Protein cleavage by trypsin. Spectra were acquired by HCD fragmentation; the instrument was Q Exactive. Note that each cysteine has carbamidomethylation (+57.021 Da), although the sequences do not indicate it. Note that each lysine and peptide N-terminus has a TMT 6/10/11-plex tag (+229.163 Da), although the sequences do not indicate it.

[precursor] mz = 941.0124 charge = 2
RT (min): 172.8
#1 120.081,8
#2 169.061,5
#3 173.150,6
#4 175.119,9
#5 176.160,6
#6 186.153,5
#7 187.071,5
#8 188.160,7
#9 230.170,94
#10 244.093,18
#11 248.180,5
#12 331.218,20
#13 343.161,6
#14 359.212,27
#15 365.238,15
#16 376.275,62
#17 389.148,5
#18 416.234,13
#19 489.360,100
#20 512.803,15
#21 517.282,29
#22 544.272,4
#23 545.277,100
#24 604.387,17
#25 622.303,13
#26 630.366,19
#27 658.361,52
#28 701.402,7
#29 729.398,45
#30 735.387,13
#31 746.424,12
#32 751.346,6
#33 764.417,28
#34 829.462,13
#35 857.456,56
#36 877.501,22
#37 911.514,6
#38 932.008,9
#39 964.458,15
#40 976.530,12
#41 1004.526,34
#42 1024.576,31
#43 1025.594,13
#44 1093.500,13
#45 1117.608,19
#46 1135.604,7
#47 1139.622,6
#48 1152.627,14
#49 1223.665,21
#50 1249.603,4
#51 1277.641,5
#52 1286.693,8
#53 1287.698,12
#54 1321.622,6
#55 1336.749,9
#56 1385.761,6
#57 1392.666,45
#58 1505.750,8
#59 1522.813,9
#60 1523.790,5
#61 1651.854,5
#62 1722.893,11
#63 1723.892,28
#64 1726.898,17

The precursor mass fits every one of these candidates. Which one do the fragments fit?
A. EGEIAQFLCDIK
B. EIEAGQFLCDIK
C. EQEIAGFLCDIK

Final answer: A, EGEIAQFLCDIK. The b and y ions that match come to 21 for A, 16 for B and 16 for C.

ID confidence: very strong
Peak annotations: 489.360 y2; 545.277 b3; 230.170 tag ion; 376.275 y1; 857.456 b6; 658.361 b4; 1392.666 b10; 729.398 b5; 1004.526 b7; 1024.576 y6; 517.282 a3; 764.417 y4; 359.212 b1; 877.501 y5; 1223.665 y8; 331.218 a1; 1117.608 b8; 630.366 a4; 604.387 y3; 1152.627 y7; 416.234 b2; 829.462 a6; 976.530 a7; 1522.813 y11; 1336.749 y9; 932.008 parent-H2O^2; 120.081 imm. F; 1505.750 b11; 1135.604 y7-NH3; 701.402 a5; 389.148 int. LCD; 1277.641 b9; 187.071 int. GE; 169.061 int. GE-H2O